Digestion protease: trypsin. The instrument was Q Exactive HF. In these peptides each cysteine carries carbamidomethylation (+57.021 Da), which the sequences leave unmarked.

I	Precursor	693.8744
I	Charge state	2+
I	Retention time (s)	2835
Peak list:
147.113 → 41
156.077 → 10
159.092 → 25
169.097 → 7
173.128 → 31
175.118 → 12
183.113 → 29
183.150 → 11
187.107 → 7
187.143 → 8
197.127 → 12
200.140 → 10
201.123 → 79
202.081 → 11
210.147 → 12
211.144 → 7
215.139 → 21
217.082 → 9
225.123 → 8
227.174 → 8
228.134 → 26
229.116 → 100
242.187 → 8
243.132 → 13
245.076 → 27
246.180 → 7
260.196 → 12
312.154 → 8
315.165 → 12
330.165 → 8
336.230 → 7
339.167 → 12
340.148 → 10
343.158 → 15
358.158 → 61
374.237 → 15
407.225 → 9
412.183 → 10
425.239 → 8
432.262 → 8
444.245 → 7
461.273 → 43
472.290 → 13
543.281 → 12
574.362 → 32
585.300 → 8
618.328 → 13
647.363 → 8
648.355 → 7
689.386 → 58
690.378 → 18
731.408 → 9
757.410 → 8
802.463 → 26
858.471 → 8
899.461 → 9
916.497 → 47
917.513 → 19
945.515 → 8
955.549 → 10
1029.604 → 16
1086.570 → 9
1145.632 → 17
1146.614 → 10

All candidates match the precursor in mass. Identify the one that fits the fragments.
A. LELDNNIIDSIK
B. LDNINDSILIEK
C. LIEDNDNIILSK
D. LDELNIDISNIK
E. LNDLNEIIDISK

Answer: D
b and y ions matched to peaks: 5 for A, 3 for B, 4 for C, 11 for D and 3 for E.

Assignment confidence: near certain
Labelled peaks:
147.113	y_1
200.140	internal-LN-CO
201.123	a_2
202.081	internal-SN
215.139	internal-EL-CO
217.082	internal-DE-CO
225.123	internal-EL-H2O
228.134	internal-LN
229.116	b_2
242.187	y_2-H2O
243.132	internal-EL
245.076	internal-DE
260.196	y_2
315.165	internal-ISN
330.165	a_3
340.148	b_3-H2O
343.158	internal-NID
358.158	b_3
374.237	y_3
444.245	y_4-NH3
461.273	y_4
574.362	y_5
689.386	y_6
802.463	y_7
916.497	y_8
1029.604	y_9